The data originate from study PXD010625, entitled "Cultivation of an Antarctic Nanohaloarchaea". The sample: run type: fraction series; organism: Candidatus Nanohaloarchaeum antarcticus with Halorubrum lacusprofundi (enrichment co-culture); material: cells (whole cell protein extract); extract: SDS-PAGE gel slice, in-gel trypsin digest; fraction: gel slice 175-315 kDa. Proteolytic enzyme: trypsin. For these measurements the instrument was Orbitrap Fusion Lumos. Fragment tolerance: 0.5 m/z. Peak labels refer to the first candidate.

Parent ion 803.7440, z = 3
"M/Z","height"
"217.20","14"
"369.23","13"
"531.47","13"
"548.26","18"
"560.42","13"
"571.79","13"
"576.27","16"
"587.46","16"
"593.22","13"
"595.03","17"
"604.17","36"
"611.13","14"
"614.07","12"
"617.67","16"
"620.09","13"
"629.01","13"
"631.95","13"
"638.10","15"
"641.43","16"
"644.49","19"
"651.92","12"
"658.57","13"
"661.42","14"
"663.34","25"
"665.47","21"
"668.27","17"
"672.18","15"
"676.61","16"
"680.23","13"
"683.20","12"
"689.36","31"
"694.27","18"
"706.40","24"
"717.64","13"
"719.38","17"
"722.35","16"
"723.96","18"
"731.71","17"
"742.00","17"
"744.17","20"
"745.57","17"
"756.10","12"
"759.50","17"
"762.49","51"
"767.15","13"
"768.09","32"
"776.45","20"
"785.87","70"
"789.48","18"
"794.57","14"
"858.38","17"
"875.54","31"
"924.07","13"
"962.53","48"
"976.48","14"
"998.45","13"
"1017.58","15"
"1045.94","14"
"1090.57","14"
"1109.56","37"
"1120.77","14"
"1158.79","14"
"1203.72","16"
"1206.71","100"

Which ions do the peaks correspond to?
548.26 [y5], 663.34 [y6], 762.49 [y7], 875.54 [y8], 962.53 [y9], 1109.56 [y10], 1206.71 [y11], 604.17 [y11 2+], 593.22 [b5], 706.40 [b6], 1090.57 [b10], 1203.72 [b11], 768.09 [b14 2+], 576.27 [b5-NH3], 689.36 [y13 2+ or b6-NH3]

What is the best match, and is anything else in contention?
AMLYNITPEGLPFSLVDQAMAK
Posterior probability: 99%

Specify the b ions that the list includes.
b5, b6, b10, b11 and b14.

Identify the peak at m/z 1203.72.
m/z 1203.72: b11, the first 11 residues (AMLYNITPEGL), charge 1+.

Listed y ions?
y5, y6, y7, y8, y9, y10 and y11.

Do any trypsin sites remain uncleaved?
Missed cleavages: none.